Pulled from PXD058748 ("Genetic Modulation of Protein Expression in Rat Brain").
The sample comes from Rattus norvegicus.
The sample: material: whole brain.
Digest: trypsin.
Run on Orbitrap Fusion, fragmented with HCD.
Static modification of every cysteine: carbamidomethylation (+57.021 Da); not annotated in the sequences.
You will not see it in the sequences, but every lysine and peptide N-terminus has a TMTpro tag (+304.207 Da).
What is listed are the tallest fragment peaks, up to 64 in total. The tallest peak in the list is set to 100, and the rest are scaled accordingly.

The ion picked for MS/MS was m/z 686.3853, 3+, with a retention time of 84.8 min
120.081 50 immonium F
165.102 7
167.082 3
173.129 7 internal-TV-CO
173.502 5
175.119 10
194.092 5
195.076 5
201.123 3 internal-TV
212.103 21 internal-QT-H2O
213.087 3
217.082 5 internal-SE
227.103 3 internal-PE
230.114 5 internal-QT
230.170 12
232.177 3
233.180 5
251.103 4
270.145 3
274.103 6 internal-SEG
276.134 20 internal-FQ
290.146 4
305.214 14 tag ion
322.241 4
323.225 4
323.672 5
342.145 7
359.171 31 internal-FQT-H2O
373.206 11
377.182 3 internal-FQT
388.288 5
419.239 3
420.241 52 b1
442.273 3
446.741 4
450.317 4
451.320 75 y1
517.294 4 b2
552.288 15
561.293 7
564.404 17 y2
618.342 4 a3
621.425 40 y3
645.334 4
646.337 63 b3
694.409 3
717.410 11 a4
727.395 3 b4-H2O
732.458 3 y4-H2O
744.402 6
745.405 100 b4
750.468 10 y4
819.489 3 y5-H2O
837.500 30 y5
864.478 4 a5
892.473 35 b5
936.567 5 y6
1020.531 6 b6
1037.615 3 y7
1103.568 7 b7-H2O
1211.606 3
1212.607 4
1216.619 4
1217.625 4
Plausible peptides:
  DPEVFQTVSEGLK [very high]
Theoretical neutral mass: 2056.1338 Da; Mass error: +0.1 ppm; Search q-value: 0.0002; Source protein: EH domain-containing protein 3 (Ehd3, Q8R491); Location: 14-26; Species: Rattus norvegicus; Neutral mass: 2056.134 Da; Order taken from the database: none